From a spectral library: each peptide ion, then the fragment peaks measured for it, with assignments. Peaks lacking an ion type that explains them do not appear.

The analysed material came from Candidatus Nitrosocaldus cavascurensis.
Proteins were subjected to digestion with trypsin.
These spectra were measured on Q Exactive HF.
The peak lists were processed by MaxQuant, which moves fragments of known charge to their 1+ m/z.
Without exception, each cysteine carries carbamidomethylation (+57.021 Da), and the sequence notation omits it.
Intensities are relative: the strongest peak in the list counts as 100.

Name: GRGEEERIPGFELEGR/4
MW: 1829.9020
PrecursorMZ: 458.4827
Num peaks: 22
158.092 3 y1-NH3
175.119 8 y1
215.113 3 y2-NH3
215.139 5 internal EL-CO
225.124 3 internal EL-H2O
232.140 23 y2
237.636 4 y4 2+
243.133 4 internal EL
343.173 5 y3-H2O
361.182 35 y3
474.267 40 y4
529.236 3 b5
585.297 15 y5-H2O
603.308 10 y5
814.379 12 b7
927.463 9 b8
1053.542 19 a10
1081.537 100 b10
1200.611 68 a11
1228.605 53 b11
1329.654 27 a12
1357.648 53 b12
Confidence in the match: 99%

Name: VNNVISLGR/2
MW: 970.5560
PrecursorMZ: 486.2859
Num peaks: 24
72.081 66 immonium V
86.097 67 immonium L/I
87.056 6 immonium N
143.118 15 internal LG-CO
171.113 12 internal LG
175.119 17 y1
186.123 14 a2
197.092 10 b2-NH3
201.123 3 internal IS
214.118 37 b2
229.093 11 internal NN
232.140 6 y2
311.135 8 b3-NH3
328.161 32 b3
345.225 5 y3
399.235 5 a4
427.230 6 b4
432.256 47 y4
545.340 100 y5
644.409 24 y6
741.425 5 y7-NH3
758.451 49 y7
855.470 3 y8-NH3
872.493 13 y8
Confidence in the match: 99%

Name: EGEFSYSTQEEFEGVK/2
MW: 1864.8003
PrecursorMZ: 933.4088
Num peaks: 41
129.102 4 y1-H2O
130.086 5 y1-NH3
136.076 11 immonium Y
147.113 8 y1
169.061 13 b2-H2O
187.071 14 b2
207.113 3 internal FS-CO
217.097 7 internal FS-H2O
223.107 4 internal SY-CO
235.107 7 internal FS
249.123 3 internal EF-CO
251.102 4 internal SY
258.107 4 internal QE
277.118 9 internal EF
288.118 4 a3
298.103 25 b3-H2O
303.202 16 y3
316.113 33 b3
334.140 8 internal GEF
387.149 3 internal QEE
414.234 3 y4-H2O
432.245 12 y4
435.188 4 a4
445.171 9 b4-H2O
463.182 3 b4
532.203 13 b5-H2O
550.214 5 b5
579.313 24 y5
708.356 17 y6
837.400 22 y7
947.444 3 y8-H2O
948.434 9 y8-NH3
965.458 18 y8
1066.505 43 y9
1135.523 8 y10-H2O
1153.537 100 y10
1298.584 6 y11-H2O
1316.599 56 y11
1386.611 2 y12-NH3
1403.633 60 y12
1550.702 17 y13
Confidence in the match: 99%

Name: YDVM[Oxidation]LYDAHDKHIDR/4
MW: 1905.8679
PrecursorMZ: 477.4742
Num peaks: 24
136.076 100 immonium Y
175.119 22 y1
187.108 22 internal DV-CO
215.102 5 internal DV
247.111 5 internal VM[Oxidation]
251.102 12 a2
270.648 8 y4 2+
279.097 17 b2
290.145 7 y2
362.137 5 internal DVM[Oxidation]
378.166 4 b3
403.230 14 y3
525.201 4 b4
540.288 24 y4
668.383 18 y5
783.410 18 y6
920.468 26 y7
991.504 46 y8
1106.531 28 y9
1269.595 42 y10
1382.681 43 y11
1465.714 31 y12-CH4SO
1529.713 24 y12
1679.809 14 y14-CH4SO
Confidence in the match: 99%

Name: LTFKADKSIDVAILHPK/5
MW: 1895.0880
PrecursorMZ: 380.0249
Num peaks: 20
147.113 15 y1
187.144 16 a2
197.128 5 b2-H2O
215.139 8 b2
226.155 20 y2-H2O
244.165 100 y2
247.659 6 y4 2+
286.140 5 internal DVA
316.150 5 internal SID
339.718 7 y6 2+
363.213 25 y3-H2O
364.234 28 internal ILH
435.271 17 internal AILH
443.259 5 internal KADK
494.308 60 y4
560.307 6 b10 2+
607.392 55 y5
678.429 46 y6
777.496 6 y7
892.522 6 y8
Confidence in the match: 99%